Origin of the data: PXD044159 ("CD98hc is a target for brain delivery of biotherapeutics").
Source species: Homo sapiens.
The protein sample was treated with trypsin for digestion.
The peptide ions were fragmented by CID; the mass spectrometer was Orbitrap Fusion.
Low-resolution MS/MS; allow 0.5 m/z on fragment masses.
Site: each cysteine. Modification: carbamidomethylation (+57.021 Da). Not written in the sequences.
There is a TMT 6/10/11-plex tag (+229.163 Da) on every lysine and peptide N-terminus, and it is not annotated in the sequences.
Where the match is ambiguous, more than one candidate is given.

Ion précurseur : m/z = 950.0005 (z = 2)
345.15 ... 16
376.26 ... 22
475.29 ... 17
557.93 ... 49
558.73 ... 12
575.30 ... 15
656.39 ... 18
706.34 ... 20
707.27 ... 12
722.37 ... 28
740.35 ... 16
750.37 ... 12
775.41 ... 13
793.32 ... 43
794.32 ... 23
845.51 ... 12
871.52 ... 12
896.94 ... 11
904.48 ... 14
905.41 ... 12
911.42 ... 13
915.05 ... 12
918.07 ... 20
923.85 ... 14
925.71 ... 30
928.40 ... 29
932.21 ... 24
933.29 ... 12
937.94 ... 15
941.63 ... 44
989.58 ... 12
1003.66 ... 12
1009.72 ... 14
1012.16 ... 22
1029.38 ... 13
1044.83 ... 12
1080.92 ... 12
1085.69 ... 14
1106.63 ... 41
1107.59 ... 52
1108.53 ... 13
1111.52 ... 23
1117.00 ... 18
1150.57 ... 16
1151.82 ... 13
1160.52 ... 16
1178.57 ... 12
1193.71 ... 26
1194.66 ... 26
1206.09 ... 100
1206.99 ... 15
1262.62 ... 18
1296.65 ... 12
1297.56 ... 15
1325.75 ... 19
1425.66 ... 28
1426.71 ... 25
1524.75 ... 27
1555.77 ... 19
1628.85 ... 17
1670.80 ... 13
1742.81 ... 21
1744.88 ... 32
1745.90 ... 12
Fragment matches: 376.26 (y1 +K) | 475.29 (y2 +V) | 750.37 (y4 +FQ) | 1009.72 (y7 +STA) | 1106.63 (y8 +P) | 1193.71 (y9 +S) | 1425.66 (y11 +TM) | 345.15 (b1 +D) | 575.30 (b3 +ET) | 706.34 (b4 +M) | 793.32 (b5 +S) | 1296.65 (b10) | 775.41 (b5-H2O) | 707.27 (b4 isotope) | 794.32 (b5 isotope) | 1426.71 (y11 isotope)
Putative peptide: DETMSPSTAFQVK
P(correct): 99%
Molecular formula: C77[13C]8H137N17[15N]2O27S; Calculated monoisotopic mass: 1897.9861 Da; Explained intensity: 25%; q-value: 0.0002; Species: Homo sapiens